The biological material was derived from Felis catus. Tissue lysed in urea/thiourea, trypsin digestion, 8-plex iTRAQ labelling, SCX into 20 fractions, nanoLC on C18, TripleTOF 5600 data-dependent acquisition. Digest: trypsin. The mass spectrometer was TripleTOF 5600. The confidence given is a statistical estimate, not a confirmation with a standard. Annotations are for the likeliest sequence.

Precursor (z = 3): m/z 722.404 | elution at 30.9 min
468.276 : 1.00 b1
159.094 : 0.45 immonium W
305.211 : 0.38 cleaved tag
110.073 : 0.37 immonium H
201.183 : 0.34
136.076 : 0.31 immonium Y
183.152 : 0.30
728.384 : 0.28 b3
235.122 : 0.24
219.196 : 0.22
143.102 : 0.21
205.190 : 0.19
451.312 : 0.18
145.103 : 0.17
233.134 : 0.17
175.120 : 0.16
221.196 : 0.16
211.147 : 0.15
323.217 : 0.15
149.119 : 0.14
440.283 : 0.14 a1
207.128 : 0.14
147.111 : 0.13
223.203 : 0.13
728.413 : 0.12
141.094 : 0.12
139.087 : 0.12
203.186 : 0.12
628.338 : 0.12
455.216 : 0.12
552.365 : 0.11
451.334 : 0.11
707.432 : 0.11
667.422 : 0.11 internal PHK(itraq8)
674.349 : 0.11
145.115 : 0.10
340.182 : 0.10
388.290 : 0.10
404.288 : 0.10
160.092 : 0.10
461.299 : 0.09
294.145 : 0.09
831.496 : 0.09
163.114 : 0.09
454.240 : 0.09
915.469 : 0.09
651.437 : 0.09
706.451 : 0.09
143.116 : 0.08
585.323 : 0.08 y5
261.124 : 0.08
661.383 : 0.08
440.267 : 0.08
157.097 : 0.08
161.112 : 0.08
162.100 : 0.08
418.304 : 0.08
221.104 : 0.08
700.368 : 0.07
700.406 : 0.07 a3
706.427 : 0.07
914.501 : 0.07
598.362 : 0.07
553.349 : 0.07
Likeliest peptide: (itraq8)-YPYWPHK(itraq8)PIENL (0.90)
Mods: an iTRAQ 8-plex tag on the N-terminus and an iTRAQ 8-plex tag on K7
Matched intensity: 33%
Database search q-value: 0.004
Protein: ATP synthase subunit d, mitochondrial (ATP5PD, A0ABI8AKQ6)
Species: Felis catus
Observed mass: 2164.190 Da
Stretches of unproven order: P2-Y3, W4-K7, P8-L12